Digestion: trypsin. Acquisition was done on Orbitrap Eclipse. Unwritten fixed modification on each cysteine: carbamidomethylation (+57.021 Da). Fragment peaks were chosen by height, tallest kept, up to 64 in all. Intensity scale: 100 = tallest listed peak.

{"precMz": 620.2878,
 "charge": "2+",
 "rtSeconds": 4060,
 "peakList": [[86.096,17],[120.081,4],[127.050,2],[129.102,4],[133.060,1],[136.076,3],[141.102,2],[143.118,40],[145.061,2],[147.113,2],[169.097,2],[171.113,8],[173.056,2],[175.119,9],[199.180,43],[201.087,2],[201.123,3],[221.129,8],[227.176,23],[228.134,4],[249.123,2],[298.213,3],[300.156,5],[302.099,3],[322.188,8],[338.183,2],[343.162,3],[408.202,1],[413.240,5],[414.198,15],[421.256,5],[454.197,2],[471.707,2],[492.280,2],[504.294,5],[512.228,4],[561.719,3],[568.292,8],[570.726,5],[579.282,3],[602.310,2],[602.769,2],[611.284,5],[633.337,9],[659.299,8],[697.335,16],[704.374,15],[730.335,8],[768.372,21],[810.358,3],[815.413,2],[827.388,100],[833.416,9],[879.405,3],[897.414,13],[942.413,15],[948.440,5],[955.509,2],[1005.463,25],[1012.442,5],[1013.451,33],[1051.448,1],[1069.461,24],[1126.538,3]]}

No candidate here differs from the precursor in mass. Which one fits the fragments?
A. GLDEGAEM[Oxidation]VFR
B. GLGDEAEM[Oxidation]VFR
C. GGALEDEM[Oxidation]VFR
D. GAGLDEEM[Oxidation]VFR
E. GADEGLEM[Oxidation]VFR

B
Counting the matched b and y ions gives 8 for A, 12 for B, 5 for C, 6 for D and 5 for E.

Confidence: near certain, 99%
Peaks accounted for:
86.10: immonium L/I
120.08: immonium F
143.12: a2
171.11: b2
175.12: y1
228.13: b3
302.10: internal GDE
322.19: y2
343.16: b4
421.26: y3
454.20: b5-18
504.29: y4-64
568.29: y4
611.28: prec-18^2+
633.34: y5-64
697.34: y5
704.37: y6-64
768.37: y6
833.42: y7-64
879.41: y7-18
897.41: y7
948.44: y8-64
1005.46: y9-64
1012.44: y8
1051.45: y9-18
1069.46: y9